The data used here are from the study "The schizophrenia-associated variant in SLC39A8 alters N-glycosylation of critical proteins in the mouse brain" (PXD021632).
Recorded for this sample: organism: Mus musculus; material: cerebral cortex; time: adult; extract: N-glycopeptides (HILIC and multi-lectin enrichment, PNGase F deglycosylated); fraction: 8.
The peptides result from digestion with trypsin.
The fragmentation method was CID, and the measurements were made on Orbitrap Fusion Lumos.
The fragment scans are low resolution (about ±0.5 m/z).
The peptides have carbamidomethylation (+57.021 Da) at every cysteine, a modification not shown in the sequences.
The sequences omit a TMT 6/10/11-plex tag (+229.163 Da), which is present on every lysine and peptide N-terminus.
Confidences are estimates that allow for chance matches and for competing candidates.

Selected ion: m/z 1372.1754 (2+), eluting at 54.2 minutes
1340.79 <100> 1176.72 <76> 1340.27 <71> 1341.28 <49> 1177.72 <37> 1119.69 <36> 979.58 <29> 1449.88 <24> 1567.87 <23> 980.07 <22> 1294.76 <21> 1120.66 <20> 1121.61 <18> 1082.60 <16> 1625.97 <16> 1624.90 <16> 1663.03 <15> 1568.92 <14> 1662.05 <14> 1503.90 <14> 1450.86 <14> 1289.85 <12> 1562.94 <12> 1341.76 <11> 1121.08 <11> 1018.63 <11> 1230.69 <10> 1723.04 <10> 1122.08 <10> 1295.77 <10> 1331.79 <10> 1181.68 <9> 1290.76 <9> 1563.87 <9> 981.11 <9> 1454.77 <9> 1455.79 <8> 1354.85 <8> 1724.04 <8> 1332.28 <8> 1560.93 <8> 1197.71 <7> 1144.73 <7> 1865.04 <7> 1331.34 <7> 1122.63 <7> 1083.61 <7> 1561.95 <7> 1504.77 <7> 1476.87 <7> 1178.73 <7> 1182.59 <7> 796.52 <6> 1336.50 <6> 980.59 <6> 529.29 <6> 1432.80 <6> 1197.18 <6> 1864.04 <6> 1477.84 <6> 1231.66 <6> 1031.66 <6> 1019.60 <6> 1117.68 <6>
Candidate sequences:
1. M[Oxidation]TN[Deamidated]STVSDVLCIGPPEYQEK	0.80
2. other	0.20
Annotated peaks: y4 = 796.52; b8 = 1082.60; b8 13C = 1083.61; y7 = 1119.69; y7 13C = 1120.66; y8 = 1176.72; y8 13C = 1177.72; b9 = 1181.68; b9 13C = 1182.59; y9 = 1289.85; y9 13C = 1290.76; b10 = 1294.76; b10 13C = 1295.77; y10-NH3 = 1432.80; y10 = 1449.88; y10 13C = 1450.86; b11 = 1454.77; b11 13C = 1455.79; y11 = 1562.94; y11 13C = 1563.87; b12 = 1567.87; b12 13C = 1568.92; b13 = 1624.90; b13 13C = 1625.97; y12 = 1662.05; y12 13C = 1663.03; y14 = 1864.04; y14 13C = 1865.04